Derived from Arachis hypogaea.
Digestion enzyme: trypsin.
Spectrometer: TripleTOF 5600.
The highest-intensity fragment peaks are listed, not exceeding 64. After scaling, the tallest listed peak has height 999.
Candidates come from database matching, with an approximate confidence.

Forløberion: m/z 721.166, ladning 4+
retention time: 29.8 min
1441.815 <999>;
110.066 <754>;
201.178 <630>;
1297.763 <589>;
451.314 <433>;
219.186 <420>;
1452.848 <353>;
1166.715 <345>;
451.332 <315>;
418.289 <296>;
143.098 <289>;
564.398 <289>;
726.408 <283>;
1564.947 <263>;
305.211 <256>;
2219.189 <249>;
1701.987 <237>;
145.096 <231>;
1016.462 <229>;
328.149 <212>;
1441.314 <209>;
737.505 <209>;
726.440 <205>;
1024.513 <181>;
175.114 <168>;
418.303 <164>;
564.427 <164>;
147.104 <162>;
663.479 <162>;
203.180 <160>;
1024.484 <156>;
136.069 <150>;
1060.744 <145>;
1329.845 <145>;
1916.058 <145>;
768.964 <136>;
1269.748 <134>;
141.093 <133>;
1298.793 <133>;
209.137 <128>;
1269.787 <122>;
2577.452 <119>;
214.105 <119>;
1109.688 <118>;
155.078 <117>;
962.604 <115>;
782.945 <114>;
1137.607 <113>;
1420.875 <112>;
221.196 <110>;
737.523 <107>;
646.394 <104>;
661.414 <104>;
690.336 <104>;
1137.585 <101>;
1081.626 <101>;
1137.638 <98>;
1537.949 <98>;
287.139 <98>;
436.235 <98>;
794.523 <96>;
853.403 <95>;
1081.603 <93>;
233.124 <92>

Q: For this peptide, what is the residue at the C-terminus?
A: It is lysine (K).

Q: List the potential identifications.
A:
  (itraq8)-K(itraq8)GPAFGMPGIHVDGMDVLK(itraq8), probability 0.99

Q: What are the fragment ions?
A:
451.314 y1
564.398 y2
663.479 y3
1081.603 y7
737.505 b1
794.523 b2
1109.688 b5
1166.715 b6
1297.763 b7
726.408 b9²⁺
782.945 b10²⁺
1701.987 b11
1916.058 b13
2219.189 b16
1269.748 a7
1441.314 precursor²⁺
305.211 intact tag